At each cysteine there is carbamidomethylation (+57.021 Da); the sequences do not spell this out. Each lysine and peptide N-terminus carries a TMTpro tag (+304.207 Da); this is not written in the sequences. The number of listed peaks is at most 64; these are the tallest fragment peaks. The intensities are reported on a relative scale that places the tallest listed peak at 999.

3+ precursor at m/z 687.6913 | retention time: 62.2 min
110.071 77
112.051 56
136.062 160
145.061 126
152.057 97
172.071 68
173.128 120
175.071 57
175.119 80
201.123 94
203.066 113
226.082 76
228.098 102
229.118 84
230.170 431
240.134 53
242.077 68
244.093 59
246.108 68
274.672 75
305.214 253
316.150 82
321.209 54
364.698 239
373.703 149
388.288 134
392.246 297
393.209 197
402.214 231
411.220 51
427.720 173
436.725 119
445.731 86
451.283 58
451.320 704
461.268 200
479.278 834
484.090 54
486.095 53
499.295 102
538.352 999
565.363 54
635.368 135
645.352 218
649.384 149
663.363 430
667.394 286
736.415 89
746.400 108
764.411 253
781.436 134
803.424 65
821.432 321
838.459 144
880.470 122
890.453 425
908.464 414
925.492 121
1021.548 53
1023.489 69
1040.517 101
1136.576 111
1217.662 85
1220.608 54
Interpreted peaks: 451.320: y1 +K, 538.352: y2 +S, 667.394: y3 +E, 781.436: y4 +N, 838.459: y5 +G, 925.492: y6 +S, 1040.517: y7 +D, 392.246: b1 +S, 479.278: b2 +S, 663.363: b4 +PS, 764.411: b5 +T, 821.432: b6 +G, 908.464: b7 +S, 1021.548: b8 +L, 1136.576: b9 +D, 649.384: y3-H2O, 411.220: y5-NH3(2+), 1023.489: y7-NH3, 461.268: b2-H2O, 645.352: b4-H2O, 746.400: b5-H2O, 803.424: b6-H2O, 890.453: b7-H2O, 451.283: a2, 635.368: a4, 736.415: a5, 880.470: a7, 145.061: int(GS), 172.071: int(GN), 173.128: int(SL-CO), 175.071: int(DS-CO), 201.123: int(SL), 203.066: int(DS), 226.082: int(NE-H2O), 228.098: int(STG-H2O), 229.118: int(LD), 244.093: int(NE), 246.108: int(STG), 316.150: int(SLD), 305.214: tag ion
Plausible peptides:
* SSPSTGSLDSGNESK (secure)
PTMs: only the fixed ones | Formula: C72[13C]14H143N19[15N]4O34 | Calculated monoisotopic mass: 2060.0519 Da | Precursor error: +0.1 ppm | Explained intensity: 74% | Bond coverage: 13 of 14 | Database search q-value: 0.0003 | Taxon: Homo sapiens | Precursor neutral mass: 2060.052 Da

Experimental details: The sample material stems from Homo sapiens. Digest: trypsin. Spectra were acquired by HCD fragmentation; the instrument was Orbitrap Exploris 480.